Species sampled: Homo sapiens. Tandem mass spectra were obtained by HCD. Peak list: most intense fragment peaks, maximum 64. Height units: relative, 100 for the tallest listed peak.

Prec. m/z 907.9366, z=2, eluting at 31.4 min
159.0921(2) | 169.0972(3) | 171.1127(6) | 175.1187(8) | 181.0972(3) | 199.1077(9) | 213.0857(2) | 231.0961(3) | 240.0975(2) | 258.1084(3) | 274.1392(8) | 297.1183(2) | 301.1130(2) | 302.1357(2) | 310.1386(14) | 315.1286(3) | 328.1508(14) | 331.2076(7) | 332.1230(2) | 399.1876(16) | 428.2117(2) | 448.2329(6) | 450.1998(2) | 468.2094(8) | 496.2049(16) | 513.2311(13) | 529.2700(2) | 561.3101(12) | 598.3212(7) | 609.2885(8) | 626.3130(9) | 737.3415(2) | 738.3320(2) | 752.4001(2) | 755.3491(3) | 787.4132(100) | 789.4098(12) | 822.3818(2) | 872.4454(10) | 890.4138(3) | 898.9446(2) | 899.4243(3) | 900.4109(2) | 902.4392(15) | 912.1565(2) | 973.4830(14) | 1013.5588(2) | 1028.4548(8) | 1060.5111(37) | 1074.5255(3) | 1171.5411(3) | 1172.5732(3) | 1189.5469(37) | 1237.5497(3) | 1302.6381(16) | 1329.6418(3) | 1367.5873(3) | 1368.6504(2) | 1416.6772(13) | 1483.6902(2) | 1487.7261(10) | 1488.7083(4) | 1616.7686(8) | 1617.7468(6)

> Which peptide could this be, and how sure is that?
PTEANLESADPELC(+57.02)IR
Assignment confidence: high

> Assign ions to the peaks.
a2 171.1127; y1 175.1187; b2-H2O 181.0972; b2 199.1077; int. DP 213.0857; int. TE 231.0961; int. EAN-H2O 297.1183; int. TEA 302.1357; b3-H2O 310.1386; int. EAN 315.1286; b3 328.1508; b4 399.1876; int. EANL 428.2117; y3 448.2329; b5-NH3 496.2049; b5 513.2311; a6 598.3212; b6-NH3 609.2885; b6 626.3130; b7-H2O 737.3415; b7-NH3 738.3320; b7 755.3491; y6 787.4132; p-NH3++ 899.4243; y7 902.4392; y8 973.4830; b10 1028.4548; y9 1060.5111; y10-H2O 1171.5411; y10 1189.5469; y11 1302.6381; y12 1416.6772; y13 1487.7261; y14 1616.7686

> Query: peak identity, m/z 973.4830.
The ion at m/z 973.4830 is y8, corresponding to the last 8 residues (ADPELCIR), charge 1+.